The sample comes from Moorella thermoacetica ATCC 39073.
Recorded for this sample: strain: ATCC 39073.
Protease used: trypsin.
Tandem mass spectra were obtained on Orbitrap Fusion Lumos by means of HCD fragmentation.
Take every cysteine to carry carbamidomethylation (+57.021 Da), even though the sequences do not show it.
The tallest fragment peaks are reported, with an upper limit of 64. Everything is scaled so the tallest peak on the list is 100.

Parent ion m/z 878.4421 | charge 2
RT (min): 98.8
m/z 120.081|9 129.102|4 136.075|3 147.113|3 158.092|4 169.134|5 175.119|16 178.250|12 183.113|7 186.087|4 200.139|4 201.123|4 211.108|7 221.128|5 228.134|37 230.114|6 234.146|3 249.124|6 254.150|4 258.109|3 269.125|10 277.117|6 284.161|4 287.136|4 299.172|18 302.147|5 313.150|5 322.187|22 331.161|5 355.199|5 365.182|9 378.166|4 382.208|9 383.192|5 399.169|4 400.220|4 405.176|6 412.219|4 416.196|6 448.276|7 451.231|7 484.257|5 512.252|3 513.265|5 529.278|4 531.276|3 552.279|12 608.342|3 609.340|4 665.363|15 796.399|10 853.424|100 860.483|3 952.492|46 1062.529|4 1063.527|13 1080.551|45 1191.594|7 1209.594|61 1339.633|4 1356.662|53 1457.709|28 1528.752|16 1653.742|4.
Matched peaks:
y_1 +R 175.119
y_2 +F 322.187
y_3 +E 451.231
y_4 +T 552.279
y_5 +L 665.363
y_6 +M 796.399
y_7 +G 853.424
y_8 +V 952.492
y_9 +Q 1080.551
y_10 +E 1209.594
y_11 +F 1356.662
y_12 +T 1457.709
y_13 +A 1528.752
b_2 +LN 228.134
b_3 +A 299.172
b_4 +T 400.220
y_1-NH3 158.092
y_9-NH3 1063.527
y_10-H2O 1191.594
y_11-NH3 1339.633
b_2-NH3 211.108
b_4-H2O 382.208
b_4-NH3 383.192
b_5-H2O 529.278
a_2 200.139
NA internal 186.087
TF-CO internal 221.128
EQ-CO internal 230.114
TF internal 249.124
EQ internal 258.109
NAT-H2O internal 269.125
FE internal 277.117
NAT internal 287.136
TFE internal 378.166
FEQ internal 405.176
QVGM internal 416.196
imm. F 120.081
Peptide candidates: {"LNATFEQVGMLTEFR": "confident, 99%"}
Chemical formula: C78H122N20O24S
Theoretical neutral mass: 1754.8662 Da
Precursor error: +2.0 ppm
Bond coverage: 13 of 14
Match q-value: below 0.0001
Precursor neutral mass: 1754.870 Da
Order not fixed by the main ion series: L1-N2